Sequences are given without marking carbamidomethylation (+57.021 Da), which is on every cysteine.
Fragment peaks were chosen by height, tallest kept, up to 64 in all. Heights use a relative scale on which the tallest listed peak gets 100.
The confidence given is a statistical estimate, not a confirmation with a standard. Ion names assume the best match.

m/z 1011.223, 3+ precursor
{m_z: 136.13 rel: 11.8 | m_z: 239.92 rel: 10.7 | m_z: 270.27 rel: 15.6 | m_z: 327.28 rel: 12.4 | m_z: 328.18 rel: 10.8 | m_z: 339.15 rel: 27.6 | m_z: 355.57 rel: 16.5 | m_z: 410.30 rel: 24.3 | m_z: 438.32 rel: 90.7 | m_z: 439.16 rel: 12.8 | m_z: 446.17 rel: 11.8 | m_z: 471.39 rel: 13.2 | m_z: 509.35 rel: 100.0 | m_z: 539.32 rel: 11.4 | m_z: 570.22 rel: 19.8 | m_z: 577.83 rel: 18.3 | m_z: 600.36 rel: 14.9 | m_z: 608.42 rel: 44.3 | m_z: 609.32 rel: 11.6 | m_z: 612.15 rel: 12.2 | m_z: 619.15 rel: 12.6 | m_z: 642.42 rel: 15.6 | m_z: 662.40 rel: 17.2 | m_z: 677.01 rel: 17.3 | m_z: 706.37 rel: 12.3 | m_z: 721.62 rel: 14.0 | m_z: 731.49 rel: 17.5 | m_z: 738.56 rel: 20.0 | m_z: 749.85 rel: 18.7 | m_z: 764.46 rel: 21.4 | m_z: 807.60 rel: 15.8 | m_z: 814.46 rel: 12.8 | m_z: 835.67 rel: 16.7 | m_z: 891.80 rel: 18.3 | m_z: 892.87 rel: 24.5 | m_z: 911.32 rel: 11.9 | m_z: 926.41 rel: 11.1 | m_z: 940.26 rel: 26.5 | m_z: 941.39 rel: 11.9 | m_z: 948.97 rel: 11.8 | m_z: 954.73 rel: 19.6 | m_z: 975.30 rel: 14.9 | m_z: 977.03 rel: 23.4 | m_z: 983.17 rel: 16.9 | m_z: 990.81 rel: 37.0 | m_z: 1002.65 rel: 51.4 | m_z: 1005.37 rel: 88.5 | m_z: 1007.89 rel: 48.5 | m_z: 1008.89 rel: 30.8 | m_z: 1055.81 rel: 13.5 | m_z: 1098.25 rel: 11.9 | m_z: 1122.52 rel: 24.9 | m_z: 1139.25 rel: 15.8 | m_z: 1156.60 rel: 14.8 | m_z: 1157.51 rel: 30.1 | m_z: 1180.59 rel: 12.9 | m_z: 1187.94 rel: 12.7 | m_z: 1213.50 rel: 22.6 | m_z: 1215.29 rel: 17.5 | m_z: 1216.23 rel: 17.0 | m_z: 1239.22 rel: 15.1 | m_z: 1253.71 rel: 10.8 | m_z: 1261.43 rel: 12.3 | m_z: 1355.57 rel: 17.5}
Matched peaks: y11 = 1156.60, y15^2+ = 749.85, y18^2+ = 891.80, y22^2+ = 1055.81, b3 = 339.15, b4 = 438.32, b5 = 509.35, b6 = 608.42, y6-H2O = 642.42, a4 = 410.30, y14^2+ or b7 = 721.62, precursor-H2O^3+ = 1005.37, b4 isotope = 439.16, b6 isotope = 609.32
Proposed peptide: (-17.03)-QNLVAVLSNGTAVLGLGDIGPLASKPVMEGK
Estimated confidence: 0.90
Molecular formula: C134H227N35O42S; Calculated monoisotopic mass: 3030.6424 Da; Cleavages seen: 8 of 30; Residues whose order the peaks leave open: Q1-L3, L7-N9, G10-V13, L14-L16, G17-G20, P21-K31

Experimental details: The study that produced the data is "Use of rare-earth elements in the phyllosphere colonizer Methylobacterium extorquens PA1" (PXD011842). The sample under study is from Methylorubrum extorquens PA1. Conditions of this sample: strain: PA1; material: bacterial cells. Digestion protease: trypsin. MS instrument: Orbitrap Fusion | fragmentation: HCD. Low-resolution MS/MS; allow 0.5 m/z on fragment masses.